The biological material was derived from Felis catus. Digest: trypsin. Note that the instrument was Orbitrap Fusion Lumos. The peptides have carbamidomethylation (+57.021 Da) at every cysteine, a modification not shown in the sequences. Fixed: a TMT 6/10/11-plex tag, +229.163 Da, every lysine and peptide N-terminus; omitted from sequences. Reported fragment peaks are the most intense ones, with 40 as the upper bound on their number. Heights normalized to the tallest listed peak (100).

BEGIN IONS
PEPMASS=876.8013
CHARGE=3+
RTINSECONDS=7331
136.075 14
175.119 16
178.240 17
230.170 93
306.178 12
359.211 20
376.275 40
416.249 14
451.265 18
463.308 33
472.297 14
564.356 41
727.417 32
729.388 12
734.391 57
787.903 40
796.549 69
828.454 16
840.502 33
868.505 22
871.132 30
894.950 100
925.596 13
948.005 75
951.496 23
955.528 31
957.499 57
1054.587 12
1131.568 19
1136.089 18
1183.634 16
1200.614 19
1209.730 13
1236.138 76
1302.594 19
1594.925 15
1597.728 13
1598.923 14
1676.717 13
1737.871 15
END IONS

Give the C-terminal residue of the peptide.
K (lysine).

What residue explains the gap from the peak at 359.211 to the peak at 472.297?
The observed gap, 113.086, agrees with the residue mass of leucine or isoleucine (L/I), 113.084.

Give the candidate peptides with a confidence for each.
#1 EIFDSRGNPTVEVDLYTSK [0.99]

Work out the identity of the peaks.
imm(Y) = 136.08, intact tag = 230.17, b1 = 359.21, y1 = 376.28, y2 = 463.31, b2 = 472.30, y3 = 564.36, y4 = 727.42, b4 = 734.39, b12^2+ = 787.90, y5 = 840.50, prec-NH3^3+ = 871.13, b14^2+ = 894.95, y15^2+ = 948.01, b15^2+ = 951.50, y6 = 955.53, y7 = 1054.59, b8-NH3 = 1131.57, y8 = 1183.63

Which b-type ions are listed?
b1, b2, b4, b12, b14 and b15.

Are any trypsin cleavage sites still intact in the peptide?
Yes: after R6 (1 in all).